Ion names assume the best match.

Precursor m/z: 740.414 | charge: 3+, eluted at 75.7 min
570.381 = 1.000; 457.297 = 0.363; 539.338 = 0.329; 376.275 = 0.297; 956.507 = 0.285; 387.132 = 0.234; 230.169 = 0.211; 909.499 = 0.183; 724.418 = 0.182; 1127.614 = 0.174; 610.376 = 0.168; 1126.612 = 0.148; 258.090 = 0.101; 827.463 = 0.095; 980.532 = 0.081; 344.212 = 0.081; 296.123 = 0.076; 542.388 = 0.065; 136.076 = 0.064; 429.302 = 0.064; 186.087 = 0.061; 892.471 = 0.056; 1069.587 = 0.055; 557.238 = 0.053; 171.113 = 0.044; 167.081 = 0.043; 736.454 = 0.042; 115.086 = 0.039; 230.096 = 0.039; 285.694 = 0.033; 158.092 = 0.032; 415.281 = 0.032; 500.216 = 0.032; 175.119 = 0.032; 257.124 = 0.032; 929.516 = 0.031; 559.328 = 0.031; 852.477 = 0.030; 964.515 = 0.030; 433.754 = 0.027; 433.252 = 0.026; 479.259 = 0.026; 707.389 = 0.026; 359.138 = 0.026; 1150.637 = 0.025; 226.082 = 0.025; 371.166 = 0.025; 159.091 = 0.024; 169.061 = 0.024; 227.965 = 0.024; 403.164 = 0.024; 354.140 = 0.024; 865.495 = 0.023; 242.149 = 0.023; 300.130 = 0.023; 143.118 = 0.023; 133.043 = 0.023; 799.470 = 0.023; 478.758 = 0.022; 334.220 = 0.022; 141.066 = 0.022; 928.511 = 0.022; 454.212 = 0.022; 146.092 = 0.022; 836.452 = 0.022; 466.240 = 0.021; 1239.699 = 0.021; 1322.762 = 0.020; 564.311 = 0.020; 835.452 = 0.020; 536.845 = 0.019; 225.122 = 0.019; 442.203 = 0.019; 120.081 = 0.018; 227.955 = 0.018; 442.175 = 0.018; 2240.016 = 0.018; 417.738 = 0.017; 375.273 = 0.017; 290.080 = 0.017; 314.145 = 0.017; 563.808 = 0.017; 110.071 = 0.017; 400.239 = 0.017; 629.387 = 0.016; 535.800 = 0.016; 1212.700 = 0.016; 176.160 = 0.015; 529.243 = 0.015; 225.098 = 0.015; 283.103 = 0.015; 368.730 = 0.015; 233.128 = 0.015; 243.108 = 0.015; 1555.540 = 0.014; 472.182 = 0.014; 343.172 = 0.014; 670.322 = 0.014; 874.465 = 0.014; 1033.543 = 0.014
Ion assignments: 570.381 (b3); 457.297 (b2); 539.338 (y2); 376.275 (y1); 956.507 (b6); 387.132 (int PC[+57.0215]E); 230.169 (whole tag); 909.499 (y6); 724.418 (y4); 1127.614 (b8 M+1); 610.376 (y3); 1126.612 (b8); 258.090 (int PC[+57.0215]); 827.463 (b5); 980.532 (y7); 344.212 (b1); 542.388 (a3); 136.076 (immonium Y); 429.302 (a2); 186.087 (int GQ); 892.471 (y6-NH3); 1069.587 (b7); 557.238 (int PC[+57.0215]ELG); 171.113 (int LG); 230.096 (int PC[+57.0215]-CO); 158.092 (int GQ-CO); 500.216 (int LPC[+57.0215]E); 257.124 (int AGQ); 929.516 (y15-H2O 2+); 852.477 (y5); 707.389 (y4-NH3); 1150.637 (y9); 371.166 (int AGQN); 403.164 (int C[+57.0215]EL); 242.149 (int GLA); 300.130 (int GQN); 143.118 (int LG-CO); 133.043 (immonium C(cam)); 799.470 (a5); 928.511 (a6); 836.452 (y5-NH3 M+1); 1239.699 (b9); 835.452 (y5-NH3); 290.080 (int C[+57.0215]E); 314.145 (int QNA); 243.108 (int QN); 670.322 (int PC[+57.0215]ELGL)
Call: [+229.1629]-NLLPC[+57.0215]ELGLAGQNAYK[+229.1629], probability 99%
Modifications: a TMT 6/10/11-plex tag on the N-terminus, carbamidomethylation on C5 and a TMT 6/10/11-plex tag on K16; Calculated monoisotopic mass: 2218.2186 Da; Intensity explained: 80%; Bond coverage: 14 of 15; Species: Drosophila melanogaster; Order not shown by the fragments: P4-C5

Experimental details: Organism: Drosophila melanogaster. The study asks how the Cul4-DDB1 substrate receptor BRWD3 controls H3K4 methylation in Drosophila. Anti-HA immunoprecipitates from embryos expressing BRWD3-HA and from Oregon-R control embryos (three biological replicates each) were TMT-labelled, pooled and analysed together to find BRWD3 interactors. Sample conditions: material: embryos; time: 18-24 h after egg laying; extract: anti-HA immunoprecipitation; mixed conditions: BRWD3-HA IP and Oregon-R control IP, 3 replicates each. Cleaved with trypsin. Precursors were fragmented using HCD; instrument: Orbitrap Fusion.